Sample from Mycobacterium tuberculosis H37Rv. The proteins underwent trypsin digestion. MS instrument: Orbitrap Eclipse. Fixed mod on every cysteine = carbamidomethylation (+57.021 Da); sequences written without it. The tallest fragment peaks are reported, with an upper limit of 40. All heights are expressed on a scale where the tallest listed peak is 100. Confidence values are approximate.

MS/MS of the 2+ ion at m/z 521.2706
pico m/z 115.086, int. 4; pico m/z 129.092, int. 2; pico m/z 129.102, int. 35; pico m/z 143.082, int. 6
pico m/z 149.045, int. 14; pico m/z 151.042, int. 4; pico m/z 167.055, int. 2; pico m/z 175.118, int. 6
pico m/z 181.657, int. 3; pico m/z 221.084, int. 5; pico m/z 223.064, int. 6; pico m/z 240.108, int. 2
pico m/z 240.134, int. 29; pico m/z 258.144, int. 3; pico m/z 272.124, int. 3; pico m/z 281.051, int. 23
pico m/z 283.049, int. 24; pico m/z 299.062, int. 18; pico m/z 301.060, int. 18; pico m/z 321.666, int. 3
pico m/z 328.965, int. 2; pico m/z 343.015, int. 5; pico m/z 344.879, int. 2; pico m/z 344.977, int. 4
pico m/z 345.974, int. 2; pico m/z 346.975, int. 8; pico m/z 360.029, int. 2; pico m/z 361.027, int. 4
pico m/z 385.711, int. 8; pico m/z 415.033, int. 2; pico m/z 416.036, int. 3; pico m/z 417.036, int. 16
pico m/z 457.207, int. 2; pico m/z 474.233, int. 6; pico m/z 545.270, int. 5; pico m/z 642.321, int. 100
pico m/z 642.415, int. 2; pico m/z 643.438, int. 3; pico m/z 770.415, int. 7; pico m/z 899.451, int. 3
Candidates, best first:
1) AAEKPAPSDR (almost certain, 99%)
Mass error: +1.5 ppm; Backbone bonds with an ion: 6 of 9; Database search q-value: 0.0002; Species: Mycobacterium tuberculosis; Observed mass: 1040.527 Da
Labelled peaks:
m/z 175.118: y1 +R
m/z 474.233: y4 +PSD
m/z 545.270: y5 +A
m/z 642.321: y6 +P
m/z 321.666: y6²⁺
m/z 770.415: y7 +K
m/z 385.711: y7²⁺
m/z 899.451: y8 +E
m/z 143.082: b2 +AA
m/z 272.124: b3 +E
m/z 457.207: y4-NH3
m/z 240.134: b5-H2O²⁺
m/z 115.086: a2
m/z 258.144: internal EK